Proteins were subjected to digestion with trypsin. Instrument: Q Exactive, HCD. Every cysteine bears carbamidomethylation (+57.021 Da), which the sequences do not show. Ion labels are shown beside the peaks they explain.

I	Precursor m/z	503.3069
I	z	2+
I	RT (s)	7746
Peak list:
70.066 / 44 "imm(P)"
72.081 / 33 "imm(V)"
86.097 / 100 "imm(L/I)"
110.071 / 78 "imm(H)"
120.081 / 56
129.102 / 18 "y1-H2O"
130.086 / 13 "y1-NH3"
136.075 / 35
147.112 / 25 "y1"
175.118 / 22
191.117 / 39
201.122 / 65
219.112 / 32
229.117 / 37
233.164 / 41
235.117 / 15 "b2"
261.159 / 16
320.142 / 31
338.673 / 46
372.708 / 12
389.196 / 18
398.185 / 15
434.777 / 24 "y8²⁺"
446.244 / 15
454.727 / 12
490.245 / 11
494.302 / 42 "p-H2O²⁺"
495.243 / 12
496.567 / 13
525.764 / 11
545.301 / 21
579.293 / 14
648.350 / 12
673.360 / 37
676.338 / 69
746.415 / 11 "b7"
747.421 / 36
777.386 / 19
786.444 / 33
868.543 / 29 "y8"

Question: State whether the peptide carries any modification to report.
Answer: No reportable modification.

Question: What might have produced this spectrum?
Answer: HPLVEGLLK
How sure: 95%

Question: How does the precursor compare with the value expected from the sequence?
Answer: The theoretical value, m/z 503.3082, yields a relative error of -2.6 ppm.

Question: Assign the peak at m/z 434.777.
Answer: That peak, m/z 434.777, is y8²⁺: the last 8 residues (PLVEGLLK), charge 2+.